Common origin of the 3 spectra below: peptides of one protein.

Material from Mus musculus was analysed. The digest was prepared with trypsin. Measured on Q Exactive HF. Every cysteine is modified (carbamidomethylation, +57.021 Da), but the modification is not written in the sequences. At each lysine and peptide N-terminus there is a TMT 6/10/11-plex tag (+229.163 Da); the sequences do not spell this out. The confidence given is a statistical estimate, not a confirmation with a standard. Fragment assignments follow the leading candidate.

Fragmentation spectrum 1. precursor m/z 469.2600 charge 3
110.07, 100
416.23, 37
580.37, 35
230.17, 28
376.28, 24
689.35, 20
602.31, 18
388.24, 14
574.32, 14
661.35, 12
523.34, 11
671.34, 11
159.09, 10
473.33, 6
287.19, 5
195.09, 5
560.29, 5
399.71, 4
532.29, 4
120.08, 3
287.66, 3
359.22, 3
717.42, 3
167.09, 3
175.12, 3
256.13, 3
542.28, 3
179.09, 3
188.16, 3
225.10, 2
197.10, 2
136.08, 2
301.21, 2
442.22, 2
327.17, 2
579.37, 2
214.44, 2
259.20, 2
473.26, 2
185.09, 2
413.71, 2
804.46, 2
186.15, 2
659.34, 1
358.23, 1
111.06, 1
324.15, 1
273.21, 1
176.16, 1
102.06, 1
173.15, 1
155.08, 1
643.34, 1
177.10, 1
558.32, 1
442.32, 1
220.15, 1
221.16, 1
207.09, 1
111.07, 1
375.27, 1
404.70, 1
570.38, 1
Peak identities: y1 376.28 | y2 523.34 | y3 580.37 | y4 717.42 | y4++ 359.22 | y5 804.46 | y7++ 560.29 | b1 287.19 | b2 416.23 | b3 602.31 | b4 689.35 | b5++ 413.71 | b6++ 442.22 | b4-H2O 671.34 | b5-H2O++ 404.70 | a1 259.20 | a2 388.24 | a3 574.32 | a4 661.35 | internal-HG-CO 167.09 | internal-HG 195.09 | internal-SH-CO 197.10 | internal-SH-H2O 207.09 | internal-SH 225.10 | E immonium 102.06 | H immonium 110.07 | F immonium 120.08 | W immonium 159.09 | intact tag 230.17
Putative peptide: GEWSHGFK
How sure: very high

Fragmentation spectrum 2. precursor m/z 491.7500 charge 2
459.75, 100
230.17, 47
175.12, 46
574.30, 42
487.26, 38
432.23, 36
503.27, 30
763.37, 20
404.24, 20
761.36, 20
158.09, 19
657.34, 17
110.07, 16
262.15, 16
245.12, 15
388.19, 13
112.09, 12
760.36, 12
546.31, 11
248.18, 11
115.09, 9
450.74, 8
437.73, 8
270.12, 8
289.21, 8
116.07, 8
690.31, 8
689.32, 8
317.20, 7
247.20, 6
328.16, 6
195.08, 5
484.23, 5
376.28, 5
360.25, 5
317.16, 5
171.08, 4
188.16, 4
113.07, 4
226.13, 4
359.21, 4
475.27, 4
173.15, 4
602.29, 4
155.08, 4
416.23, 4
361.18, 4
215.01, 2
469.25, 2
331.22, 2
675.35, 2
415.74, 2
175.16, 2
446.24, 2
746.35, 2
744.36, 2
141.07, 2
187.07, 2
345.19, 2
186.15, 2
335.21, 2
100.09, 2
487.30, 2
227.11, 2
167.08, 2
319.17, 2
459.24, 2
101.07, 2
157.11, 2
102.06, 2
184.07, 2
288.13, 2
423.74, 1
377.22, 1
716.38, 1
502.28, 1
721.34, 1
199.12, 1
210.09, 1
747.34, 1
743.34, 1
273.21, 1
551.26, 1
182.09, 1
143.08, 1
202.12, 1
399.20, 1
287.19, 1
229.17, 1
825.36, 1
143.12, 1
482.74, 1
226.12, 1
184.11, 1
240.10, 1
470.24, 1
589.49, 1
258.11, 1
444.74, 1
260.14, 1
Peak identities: y1 175.12 | y2 262.15 | y5 551.26 | b1 317.20 | b2 432.23 | b3 503.27 | b4 574.30 | b5 721.34 | y1-H2O 157.11 | y1-NH3 158.09 | y2-NH3 245.12 | y4-CH4SO 416.23 | y5-CH4SO 487.26 | y6-CH4SO 602.29 | b5-CH4SO 657.34 | a1 289.21 | a2 404.24 | a3 475.27 | a4 546.31 | precursor-CH4SO++ 459.75 | precursor-H2O++ 482.74 | internal-DAA 258.11 | R-NH3 immonium 112.09 | intact tag 230.17
Putative peptide: SDAAM[Oxidation]SR
How sure: high

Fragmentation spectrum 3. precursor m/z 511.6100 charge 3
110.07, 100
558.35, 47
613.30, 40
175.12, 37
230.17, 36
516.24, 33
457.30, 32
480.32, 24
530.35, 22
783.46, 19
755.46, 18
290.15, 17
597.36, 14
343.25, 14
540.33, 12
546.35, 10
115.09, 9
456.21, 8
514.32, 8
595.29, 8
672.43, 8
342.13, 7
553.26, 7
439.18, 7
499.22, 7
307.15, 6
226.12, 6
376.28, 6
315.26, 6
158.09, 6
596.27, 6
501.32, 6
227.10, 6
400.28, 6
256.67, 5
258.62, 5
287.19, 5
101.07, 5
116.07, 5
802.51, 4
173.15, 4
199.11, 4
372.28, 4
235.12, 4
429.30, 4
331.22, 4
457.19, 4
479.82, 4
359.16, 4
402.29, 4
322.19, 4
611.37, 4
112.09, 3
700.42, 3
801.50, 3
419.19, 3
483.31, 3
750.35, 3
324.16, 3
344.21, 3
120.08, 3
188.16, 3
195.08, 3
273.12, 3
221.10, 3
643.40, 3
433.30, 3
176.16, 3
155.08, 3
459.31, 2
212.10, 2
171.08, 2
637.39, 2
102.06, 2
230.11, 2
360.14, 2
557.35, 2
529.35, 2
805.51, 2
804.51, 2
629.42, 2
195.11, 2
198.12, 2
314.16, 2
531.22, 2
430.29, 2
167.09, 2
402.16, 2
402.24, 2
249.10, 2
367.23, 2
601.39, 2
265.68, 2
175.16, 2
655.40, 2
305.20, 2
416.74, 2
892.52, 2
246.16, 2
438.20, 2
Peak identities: y1 175.12 | y2 290.15 | y3 419.19 | y4 516.24 | y4++ 258.62 | y5 613.30 | y5++ 307.15 | y6 750.35 | b1 343.25 | b2 457.30 | b3 558.35 | b4 655.40 | b5 783.46 | y1-NH3 158.09 | y2-NH3 273.12 | y3-NH3 402.16 | y4-NH3 499.22 | y5-H2O 595.29 | y5-NH3 596.27 | b3-H2O 540.33 | b4-H2O 637.39 | a1 315.26 | a2 429.30 | a3 530.35 | a5 755.46 | internal-PP 195.11 | internal-PQ-CO 198.12 | internal-TP 199.11 | internal-PQ 226.12 | internal-PE 227.10 | internal-HP 235.12 | internal-PPE 324.16 | internal-PED 342.13 | internal-PPED 439.18 | Q immonium 101.07 | E immonium 102.06 | H immonium 110.07 | R-NH3 immonium 112.09 | intact tag 230.17
Putative peptide: LNTPQHPPEDR
How sure: very high

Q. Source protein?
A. Junctophilin-1 (Jph1, Q9ET80).

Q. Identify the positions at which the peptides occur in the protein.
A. GEWSHGFK (84-91), SDAAMSR (241-247), LNTPQHPPEDR (556-566).

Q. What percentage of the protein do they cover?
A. They cover 26 of 660 residues (4%).